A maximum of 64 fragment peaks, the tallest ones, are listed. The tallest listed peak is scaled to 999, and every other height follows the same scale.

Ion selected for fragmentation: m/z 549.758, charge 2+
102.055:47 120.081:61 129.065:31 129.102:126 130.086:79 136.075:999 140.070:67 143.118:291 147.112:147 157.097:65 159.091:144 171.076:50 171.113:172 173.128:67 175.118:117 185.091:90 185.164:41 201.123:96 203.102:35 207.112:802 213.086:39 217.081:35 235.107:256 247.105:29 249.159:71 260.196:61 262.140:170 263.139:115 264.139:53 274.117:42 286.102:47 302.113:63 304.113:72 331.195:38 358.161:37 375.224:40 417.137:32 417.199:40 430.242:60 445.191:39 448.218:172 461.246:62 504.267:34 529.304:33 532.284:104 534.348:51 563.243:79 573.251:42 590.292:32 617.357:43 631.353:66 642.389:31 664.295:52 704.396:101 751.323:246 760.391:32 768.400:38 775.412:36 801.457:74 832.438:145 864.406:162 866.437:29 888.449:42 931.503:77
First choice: AYLSTDWDK (0.99)
Modified residues: none | Elemental formula: C50H71N11O17 | Calculated monoisotopic mass: 1097.5029 Da | Intensity explained: 59% | Cleavages seen: 7 of 8 | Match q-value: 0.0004 | Source protein: Ribosomal protein/NADH dehydrogenase domain-containing protein (PHATRDRAFT_44596, B7FUM1) | Protein positions: 98-106 | Protein's organism: Phaeodactylum tricornutum | Observed mass: 1097.501 Da | Order not shown by the fragments: A1-Y2
Assignments: 136.075 [immonium Y] | 207.112 [a2] | 235.107 [b2] | 751.323 [y6] | 448.218 [y3] | 262.140 [y2] | 864.406 [y7] | 147.112 [y1] | 159.091 [immonium W] | 129.102 [y1-H2O] | 201.123 [int(LS)] | 130.086 [y1-NH3] | 563.243 [y4] | 304.113 [int(STD)] | 173.128 [int(LS-CO)] | 302.113 [int(DW)] | 664.295 [y5] | 286.102 [int(STD-H2O)] | 274.117 [int(DW-CO)] | 417.199 [int(LSTD)] | 217.081 [int(TD)] | 417.137 [int(DWD)]

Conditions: Sample species: Phaeodactylum tricornutum. The digestion used trypsin. Note that the data were acquired on Q Exactive HF with HCD fragmentation.